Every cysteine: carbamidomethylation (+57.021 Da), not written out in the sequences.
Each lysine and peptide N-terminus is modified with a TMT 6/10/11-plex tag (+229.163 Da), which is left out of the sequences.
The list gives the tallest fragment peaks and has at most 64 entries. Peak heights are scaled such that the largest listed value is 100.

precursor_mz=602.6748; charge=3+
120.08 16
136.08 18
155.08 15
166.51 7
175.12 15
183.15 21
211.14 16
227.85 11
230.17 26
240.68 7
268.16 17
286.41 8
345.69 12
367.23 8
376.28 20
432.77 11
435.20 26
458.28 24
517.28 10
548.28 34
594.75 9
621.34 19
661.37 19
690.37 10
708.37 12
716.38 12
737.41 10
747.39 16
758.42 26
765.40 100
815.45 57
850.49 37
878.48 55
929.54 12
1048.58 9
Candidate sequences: unassigned
Observed mass: 1805.003 Da

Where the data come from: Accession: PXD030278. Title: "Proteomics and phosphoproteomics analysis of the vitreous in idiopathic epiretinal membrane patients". The biological material was derived from Homo sapiens. Sample conditions: material: vitreous humor. Proteolysis was carried out with trypsin. Instrument: Orbitrap Exploris 480; fragmentation: HCD.